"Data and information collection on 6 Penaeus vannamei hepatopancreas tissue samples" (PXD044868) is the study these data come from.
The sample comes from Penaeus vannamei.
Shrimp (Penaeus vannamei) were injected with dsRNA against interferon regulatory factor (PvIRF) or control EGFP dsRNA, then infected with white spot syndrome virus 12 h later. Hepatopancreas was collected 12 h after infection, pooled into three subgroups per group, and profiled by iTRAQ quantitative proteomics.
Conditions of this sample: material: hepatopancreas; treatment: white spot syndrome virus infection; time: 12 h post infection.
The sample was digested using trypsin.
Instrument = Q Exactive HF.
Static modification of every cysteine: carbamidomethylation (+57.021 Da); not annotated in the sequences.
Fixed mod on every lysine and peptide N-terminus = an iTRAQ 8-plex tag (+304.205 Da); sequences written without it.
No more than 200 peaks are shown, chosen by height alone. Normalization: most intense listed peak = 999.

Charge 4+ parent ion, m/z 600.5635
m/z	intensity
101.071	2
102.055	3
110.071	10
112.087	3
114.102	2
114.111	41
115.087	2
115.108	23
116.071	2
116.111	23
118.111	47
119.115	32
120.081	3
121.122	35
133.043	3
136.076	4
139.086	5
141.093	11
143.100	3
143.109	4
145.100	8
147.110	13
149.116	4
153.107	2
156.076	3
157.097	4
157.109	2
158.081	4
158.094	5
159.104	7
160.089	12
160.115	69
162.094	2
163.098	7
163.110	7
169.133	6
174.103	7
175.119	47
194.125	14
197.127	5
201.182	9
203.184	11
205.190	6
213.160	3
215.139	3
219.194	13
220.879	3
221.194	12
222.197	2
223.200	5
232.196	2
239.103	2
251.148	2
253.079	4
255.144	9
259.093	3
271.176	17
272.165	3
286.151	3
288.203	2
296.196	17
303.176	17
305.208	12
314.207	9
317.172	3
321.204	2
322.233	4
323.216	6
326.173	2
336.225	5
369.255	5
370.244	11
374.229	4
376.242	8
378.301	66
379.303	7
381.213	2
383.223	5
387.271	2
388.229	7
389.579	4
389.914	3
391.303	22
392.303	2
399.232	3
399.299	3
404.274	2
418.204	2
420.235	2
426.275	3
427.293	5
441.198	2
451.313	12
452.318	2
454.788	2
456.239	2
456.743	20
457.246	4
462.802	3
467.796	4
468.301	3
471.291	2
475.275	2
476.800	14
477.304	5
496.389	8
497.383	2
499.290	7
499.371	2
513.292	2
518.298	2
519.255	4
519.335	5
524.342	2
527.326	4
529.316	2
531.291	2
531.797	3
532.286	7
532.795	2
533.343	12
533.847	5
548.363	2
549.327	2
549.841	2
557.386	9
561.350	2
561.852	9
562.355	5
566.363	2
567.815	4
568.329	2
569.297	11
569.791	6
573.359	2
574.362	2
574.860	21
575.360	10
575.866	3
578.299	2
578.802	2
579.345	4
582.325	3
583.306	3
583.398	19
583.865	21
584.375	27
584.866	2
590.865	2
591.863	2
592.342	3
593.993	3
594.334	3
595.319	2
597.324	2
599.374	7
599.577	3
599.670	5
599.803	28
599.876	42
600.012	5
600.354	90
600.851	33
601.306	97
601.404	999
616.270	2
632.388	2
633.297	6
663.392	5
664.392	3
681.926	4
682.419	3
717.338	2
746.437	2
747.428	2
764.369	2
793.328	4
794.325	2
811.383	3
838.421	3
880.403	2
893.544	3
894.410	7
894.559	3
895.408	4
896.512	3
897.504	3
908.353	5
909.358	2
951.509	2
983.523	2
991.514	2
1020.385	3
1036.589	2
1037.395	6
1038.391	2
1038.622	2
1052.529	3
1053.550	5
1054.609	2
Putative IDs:
  KGGTITPVEDCNTDQR - confident, 99%
Modifications: only the fixed ones; Backbone bonds with an ion: 14 of 15; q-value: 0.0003; Taxon: Penaeus vannamei; Measured neutral mass: 2398.225 Da; Order taken from the database: none
Fragment annotation:
101.07  Imm-Q
102.06  Imm-E
112.09  Imm-R-NH3
114.10  reporter
114.11  reporter
115.11  reporter
116.11  reporter
118.11  reporter
119.12  reporter
121.12  reporter
133.04  Imm-C(cam)
157.11  y1-H2O
158.09  y1-NH3
175.12  y1
286.15  y2-NH3
303.18  y2
369.26  b1++
418.20  y3
426.28  b3++
441.20  internal PVED
467.80  b4-H2O++
468.30  b4-H2O++ M+1
476.80  b4++
477.30  b4++ M+1
519.26  y4
524.34  b5-H2O++
533.34  b5++
533.85  b5++ M+1
574.86  b6-H2O++
575.36  b6-H2O++ M+1
575.87  b6-H2O++ M+2
583.87  b6++
616.27  y5-NH3
632.39  b7++
633.30  y5
681.93  b8++
746.44  b9++
793.33  y6
794.33  y6 M+1
908.35  y7
909.36  y7 M+1
991.51  b13++
1020.39  y8-NH3
1037.40  y8
1038.39  y8 M+1